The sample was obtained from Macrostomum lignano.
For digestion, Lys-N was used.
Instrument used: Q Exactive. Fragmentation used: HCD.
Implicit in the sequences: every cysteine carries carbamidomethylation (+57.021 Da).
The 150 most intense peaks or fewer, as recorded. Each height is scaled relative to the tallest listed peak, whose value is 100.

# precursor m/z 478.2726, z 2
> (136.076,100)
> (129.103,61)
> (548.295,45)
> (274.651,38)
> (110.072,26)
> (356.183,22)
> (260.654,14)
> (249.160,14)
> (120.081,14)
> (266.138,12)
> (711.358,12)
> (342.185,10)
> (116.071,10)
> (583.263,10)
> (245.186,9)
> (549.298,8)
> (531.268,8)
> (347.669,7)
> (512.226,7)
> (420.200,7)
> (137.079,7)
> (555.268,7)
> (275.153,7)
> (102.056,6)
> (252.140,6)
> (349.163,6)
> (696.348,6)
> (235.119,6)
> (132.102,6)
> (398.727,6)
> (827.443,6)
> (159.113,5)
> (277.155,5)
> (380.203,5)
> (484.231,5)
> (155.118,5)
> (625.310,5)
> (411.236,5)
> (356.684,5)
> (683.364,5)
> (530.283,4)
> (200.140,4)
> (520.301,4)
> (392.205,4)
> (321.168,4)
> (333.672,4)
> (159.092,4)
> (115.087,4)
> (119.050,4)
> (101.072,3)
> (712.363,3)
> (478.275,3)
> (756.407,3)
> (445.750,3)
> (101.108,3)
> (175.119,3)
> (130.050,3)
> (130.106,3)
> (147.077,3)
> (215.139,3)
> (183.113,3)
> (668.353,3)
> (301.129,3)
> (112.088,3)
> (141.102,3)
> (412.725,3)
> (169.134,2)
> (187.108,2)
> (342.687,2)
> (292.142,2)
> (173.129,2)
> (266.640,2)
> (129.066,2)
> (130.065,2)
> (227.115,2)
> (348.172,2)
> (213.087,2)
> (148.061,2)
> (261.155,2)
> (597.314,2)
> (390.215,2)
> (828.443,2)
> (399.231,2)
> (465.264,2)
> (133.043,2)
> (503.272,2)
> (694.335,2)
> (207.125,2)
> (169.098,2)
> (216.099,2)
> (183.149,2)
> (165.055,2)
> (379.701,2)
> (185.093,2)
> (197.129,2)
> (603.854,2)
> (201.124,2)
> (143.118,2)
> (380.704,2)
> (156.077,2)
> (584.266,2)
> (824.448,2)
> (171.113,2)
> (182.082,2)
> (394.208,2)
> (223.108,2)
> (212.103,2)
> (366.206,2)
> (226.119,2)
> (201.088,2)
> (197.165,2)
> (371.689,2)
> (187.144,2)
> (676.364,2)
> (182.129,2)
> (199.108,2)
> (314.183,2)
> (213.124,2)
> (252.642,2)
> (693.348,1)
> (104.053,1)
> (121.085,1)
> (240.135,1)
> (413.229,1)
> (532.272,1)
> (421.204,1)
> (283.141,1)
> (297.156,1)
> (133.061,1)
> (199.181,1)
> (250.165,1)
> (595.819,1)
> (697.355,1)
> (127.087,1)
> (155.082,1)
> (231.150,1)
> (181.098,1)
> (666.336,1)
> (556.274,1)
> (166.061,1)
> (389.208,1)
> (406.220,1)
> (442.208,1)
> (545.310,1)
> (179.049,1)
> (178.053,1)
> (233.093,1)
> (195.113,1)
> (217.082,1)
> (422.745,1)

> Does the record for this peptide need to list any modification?
Modifications to report: none.

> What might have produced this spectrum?
KAGGPHYLL (high, 99%)

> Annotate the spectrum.
132.102 = y1+, 245.186 = y2+, 545.310 = y4+, 756.407 = y7+, 827.443 = y8+, 200.140 = b2+, 314.183 = b4+, 411.236 = b5+, 548.295 = b6+, 274.651 = b6++, 711.358 = b7+, 356.183 = b7++, 824.448 = b8+, 412.725 = b8++, 182.129 = b2-H2O+, 183.113 = b2-NH3+, 240.135 = b3-NH3+, 297.156 = b4-NH3+, 394.208 = b5-NH3+, 530.283 = b6-H2O+, 531.268 = b6-NH3+, 266.138 = b6-NH3++, 693.348 = b7-H2O+, 694.335 = b7-NH3+, 347.669 = b7-NH3++, 101.108 = a1+, 520.301 = a6+, 683.364 = a7+, 478.275 = precursor++, 101.072 = int. AG-CO, 127.087 = int. GP-CO, 129.066 = int. AG, 155.082 = int. GP, 207.125 = int. PH-CO, 212.103 = int. GGP, 235.119 = int. PH, 249.160 = int. YL-CO, 277.155 = int. YL, 283.141 = int. AGGP, 292.142 = int. GPH, 301.129 = int. HY, 349.163 = int. GGPH, 110.072 = Imm-H, 136.076 = Imm-Y, 137.079 = Imm-Y isotope, 250.165 = int. YL-CO isotope, 266.640 = b6-NH3++ isotope, 275.153 = b6++ isotope, 348.172 = b7-NH3++ isotope, 356.684 = b7++ isotope, 413.229 = b8++ isotope, 532.272 = b6-NH3+ isotope, 549.298 = b6+ isotope, 712.363 = b7+ isotope, 828.443 = y8+ isotope

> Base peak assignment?
The m/z 136.076 peak is Imm-Y, meaning the immonium ion of tyrosine.

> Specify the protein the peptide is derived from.
Delta-1-pyrroline-5-carboxylate dehydrogenase, mitochondrial (A0A1I8ITK9), residues 521 to 529 (shared; other genes: 1).

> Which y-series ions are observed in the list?
y1, y2, y4, y7 and y8.

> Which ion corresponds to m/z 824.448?
The identity of the m/z 824.448 peak is b8+: the first 8 residues (KAGGPHYL), charge 1+.